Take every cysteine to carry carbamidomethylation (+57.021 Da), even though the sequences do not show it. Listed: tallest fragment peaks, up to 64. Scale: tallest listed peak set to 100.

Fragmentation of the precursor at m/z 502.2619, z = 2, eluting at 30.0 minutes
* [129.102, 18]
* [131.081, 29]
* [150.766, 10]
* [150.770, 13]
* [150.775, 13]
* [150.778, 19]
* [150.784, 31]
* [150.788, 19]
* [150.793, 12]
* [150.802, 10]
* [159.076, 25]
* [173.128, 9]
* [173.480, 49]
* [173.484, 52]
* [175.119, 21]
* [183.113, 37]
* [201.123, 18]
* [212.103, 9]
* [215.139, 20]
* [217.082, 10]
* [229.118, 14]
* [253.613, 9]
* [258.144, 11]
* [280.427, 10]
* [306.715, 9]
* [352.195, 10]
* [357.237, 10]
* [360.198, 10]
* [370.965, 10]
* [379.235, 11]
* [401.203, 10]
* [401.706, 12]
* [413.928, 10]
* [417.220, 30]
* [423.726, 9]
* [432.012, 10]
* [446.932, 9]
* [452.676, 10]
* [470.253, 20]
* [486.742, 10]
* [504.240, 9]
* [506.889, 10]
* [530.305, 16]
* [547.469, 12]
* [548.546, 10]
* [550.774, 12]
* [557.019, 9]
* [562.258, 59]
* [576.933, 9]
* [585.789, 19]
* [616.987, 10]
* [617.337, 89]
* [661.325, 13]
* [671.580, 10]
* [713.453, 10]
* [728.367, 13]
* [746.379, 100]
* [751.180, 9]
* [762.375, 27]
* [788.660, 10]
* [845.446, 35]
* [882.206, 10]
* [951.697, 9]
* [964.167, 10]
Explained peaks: y6 (746.38) | y5 (617.34) | y7 (845.45) | y3 (417.22) | a2 (131.08) | b2 (159.08) | y1 (175.12) | y4 (530.31) | y6-H2O (728.37) | b3 (258.14)
First choice: SAVESLNQR (0.99)
Mods: none
Monoisotopic mass: 1002.5094 Da
Precursor error: -0.2 ppm
Explained intensity: 31%
Cleavages seen: 6 of 8
Order taken from the database: S1-A2, N7-Q8

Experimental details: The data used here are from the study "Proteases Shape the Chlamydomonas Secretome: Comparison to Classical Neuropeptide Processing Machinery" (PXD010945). The sample originates from Chlamydomonas reinhardtii. Experimental condition: material: soluble secretome of mating gametes; extract: SDS-PAGE gel slice, tryptic digest. The protein sample was treated with trypsin for digestion. The spectra come from Orbitrap Fusion, and fragmentation was by HCD.